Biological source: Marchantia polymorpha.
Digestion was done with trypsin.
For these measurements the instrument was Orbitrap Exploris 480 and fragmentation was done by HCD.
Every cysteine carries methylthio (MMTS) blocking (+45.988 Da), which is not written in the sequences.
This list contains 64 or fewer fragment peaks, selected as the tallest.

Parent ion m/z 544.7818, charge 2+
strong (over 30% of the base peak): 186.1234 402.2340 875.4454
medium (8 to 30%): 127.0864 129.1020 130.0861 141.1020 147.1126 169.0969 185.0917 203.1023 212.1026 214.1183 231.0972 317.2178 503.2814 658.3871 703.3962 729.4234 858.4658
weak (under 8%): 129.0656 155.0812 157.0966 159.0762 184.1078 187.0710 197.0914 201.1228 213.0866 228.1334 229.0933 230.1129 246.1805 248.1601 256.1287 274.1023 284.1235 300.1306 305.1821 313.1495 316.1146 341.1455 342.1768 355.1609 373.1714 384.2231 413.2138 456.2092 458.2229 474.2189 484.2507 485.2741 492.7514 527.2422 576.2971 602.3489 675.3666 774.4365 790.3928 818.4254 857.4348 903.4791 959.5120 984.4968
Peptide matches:
- NVGDTVTPGTK, probability 99%
Formula: C45H77N13O18 | Theoretical neutral mass: 1087.5510 Da | Mass error: -1.7 ppm | Backbone bonds with an ion: 9 of 10 | Measured neutral mass: 1087.549 Da | Peptide ends: one end was not made by the enzyme
Fragment annotation:
  147.1126 y1
  248.1601 y2
  305.1821 y3
  402.2340 y4
  503.2814 y5
  602.3489 y6
  703.3962 y7
  818.4254 y8
  875.4454 y9
  214.1183 b2
  129.1020 y1-18
  130.0861 y1-17
  384.2231 y4-18
  485.2741 y5-18
  857.4348 y9-18
  197.0914 b2-17
  186.1234 a2
  127.0864 PG-28 internal
  155.0812 PG internal
  157.0966 VG internal
  159.0762 GT internal
  201.1228 TV internal
  256.1287 TPG internal
  274.1023 GDT internal
  373.1714 VGDT internal